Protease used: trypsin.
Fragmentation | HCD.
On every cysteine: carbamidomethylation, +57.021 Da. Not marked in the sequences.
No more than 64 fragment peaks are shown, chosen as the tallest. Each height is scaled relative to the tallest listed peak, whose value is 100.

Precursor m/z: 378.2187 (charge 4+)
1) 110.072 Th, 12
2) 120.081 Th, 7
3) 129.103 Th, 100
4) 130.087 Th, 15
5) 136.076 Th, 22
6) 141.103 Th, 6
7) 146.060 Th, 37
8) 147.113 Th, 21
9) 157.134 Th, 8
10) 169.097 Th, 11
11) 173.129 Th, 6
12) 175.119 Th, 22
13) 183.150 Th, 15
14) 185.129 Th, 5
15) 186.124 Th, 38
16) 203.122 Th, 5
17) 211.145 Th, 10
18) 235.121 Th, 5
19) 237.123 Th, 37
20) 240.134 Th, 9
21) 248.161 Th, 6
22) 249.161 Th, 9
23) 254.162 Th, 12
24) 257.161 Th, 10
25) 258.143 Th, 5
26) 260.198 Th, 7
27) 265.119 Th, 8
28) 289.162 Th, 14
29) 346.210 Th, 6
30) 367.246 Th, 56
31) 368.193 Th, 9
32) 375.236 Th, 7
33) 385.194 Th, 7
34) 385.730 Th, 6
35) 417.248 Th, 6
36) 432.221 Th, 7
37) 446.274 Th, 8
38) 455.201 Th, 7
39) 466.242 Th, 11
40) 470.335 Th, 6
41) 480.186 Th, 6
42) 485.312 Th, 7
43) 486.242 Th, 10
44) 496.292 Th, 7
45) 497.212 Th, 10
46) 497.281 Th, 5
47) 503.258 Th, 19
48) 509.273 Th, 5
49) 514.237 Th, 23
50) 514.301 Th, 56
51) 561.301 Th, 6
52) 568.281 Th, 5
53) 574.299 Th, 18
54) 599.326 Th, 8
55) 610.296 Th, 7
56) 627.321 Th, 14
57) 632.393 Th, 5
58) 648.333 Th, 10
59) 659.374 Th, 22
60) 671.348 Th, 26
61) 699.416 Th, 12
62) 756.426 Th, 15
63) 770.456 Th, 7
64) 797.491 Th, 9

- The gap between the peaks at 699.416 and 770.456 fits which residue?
  Observed 71.040, residue mass 71.037, matched to alanine (A).

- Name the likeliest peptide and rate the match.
  NNREILAGKPAAQK (secure, 99%)

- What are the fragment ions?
  129.103: y(1)-H2O, 130.087: y(1)-NH3, 147.113: y(1), 240.134: int PAA, 257.161: y(2)-H2O, 258.143: y(2)-NH3, 346.210: y(3), 368.193: int PAAQ, 385.194: b(3), 385.730: y(8)^2, 417.248: y(4), 486.242: a(4), 497.212: b(4)-NH3, 514.237: b(4), 514.301: y(5), 599.326: a(5), 610.296: b(5)-NH3, 627.321: b(5), 699.416: y(7), 770.456: y(8)

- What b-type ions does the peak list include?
  b3, b4 and b5.

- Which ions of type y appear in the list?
  y1, y3, y4, y5, y7 and y8.

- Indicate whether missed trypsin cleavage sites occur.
  missed=1; after R3.

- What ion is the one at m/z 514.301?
  It is y(5) at m/z 514.301: the last 5 residues (PAAQK), charge 1+.